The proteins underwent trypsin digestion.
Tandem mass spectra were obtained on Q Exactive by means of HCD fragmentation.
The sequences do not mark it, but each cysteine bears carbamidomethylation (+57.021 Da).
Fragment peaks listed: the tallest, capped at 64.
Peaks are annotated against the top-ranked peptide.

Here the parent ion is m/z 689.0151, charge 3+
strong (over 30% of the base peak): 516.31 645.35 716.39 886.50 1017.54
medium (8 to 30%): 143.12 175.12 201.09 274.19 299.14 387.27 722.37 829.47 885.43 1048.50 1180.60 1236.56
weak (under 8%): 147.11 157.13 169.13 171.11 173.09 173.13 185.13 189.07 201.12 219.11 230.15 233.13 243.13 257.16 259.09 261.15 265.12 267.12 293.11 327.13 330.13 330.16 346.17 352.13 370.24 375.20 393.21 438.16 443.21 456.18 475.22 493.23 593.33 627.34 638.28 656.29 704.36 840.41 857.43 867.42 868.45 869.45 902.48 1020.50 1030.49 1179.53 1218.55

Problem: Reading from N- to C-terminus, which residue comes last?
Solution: Arginine, R.

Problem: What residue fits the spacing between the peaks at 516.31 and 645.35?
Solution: The spacing of 129.04 matches glutamate (E), whose residue mass is 129.04.

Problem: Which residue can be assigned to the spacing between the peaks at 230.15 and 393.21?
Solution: Subtraction gives 163.06, which matches the residue mass of tyrosine (Y) (163.06).

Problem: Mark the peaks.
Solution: 175.12 (y1 +R); 274.19 (y2 +V); 387.27 (y3 +L); 516.31 (y4 +E); 645.35 (y5 +E); 716.39 (y6 +A); 829.47 (y7 +L); 886.50 (y8 +G); 1017.54 (y9 +M); 1180.60 (y10 +Y); 230.15 (b2 +TK); 393.21 (b3 +Y); 593.33 (b5 +SL); 722.37 (b6 +E); 885.43 (b7 +Y); 1048.50 (b8 +Y); 1179.53 (b9 +M); 1236.56 (b10 +G); 257.16 (y2-NH3); 370.24 (y3-NH3); 627.34 (y5-H2O); 375.20 (b3-H2O); 704.36 (b6-H2O); 867.42 (b7-H2O); 1030.49 (b8-H2O); 1218.55 (b10-H2O); 857.43 (a7); 1020.50 (a8); 143.12 (int GL-CO); 157.13 (int LA-CO); 171.11 (int GL); 173.09 (int AE-CO); 173.13 (int SL-CO); 185.13 (int LA); 189.07 (int MG); 201.09 (int AE); 201.12 (int SL); 243.13 (int LE); 259.09 (int EE); 265.12 (int EY-CO); 293.11 (int EY); 299.14 (int YY-CO); 327.13 (int YY); 330.13 (int AEE); 352.13 (int YMG); 438.16 (int EYY-H2O); 443.21 (int LAEE); 456.18 (int EYY); 493.23 (int YSLE)

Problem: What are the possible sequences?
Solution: TKYSLEYYMGLAEELVR (near certain)